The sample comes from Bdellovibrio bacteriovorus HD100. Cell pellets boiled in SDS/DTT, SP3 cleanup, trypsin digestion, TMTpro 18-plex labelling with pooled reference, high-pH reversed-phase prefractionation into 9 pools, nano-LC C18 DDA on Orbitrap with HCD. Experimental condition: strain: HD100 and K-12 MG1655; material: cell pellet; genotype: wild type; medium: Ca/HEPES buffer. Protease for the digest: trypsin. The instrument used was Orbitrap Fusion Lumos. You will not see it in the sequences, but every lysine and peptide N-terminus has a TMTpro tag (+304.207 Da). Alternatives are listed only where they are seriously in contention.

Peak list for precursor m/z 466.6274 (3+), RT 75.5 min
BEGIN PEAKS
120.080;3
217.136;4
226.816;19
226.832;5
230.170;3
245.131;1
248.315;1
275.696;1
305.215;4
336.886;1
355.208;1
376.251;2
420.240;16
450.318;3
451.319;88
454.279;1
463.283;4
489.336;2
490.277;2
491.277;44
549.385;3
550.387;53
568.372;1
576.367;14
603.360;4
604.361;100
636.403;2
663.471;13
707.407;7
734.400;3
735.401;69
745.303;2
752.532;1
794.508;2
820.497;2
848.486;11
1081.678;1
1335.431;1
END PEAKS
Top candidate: DALMLVK (almost certain, 99%)
Modifications: only the fixed ones; Elemental formula: C51[13C]14H114N10[15N]4O16S; Calculated monoisotopic mass: 1396.8609 Da; Error: -0.4 ppm; Bonds covered: 6 of 6; Protein: mannose-1-phosphate guanylyltransferase (manC, Q6MJ44); Taxon: Bdellovibrio bacteriovorus; Neutral mass: 1396.860 Da
Peak labels: 604.361 (b3) | 451.319 (y1) | 735.401 (b4) | 550.387 (y2) | 491.277 (b2) | 420.240 (b1) | 576.367 (a3) | 663.471 (y3) | 848.486 (b5) | 707.407 (a4) | 305.215 (cleaved tag) | 463.283 (a2) | 217.136 (LM-CO internal) | 794.508 (y4) | 245.131 (LM internal) | 275.696 (y2++)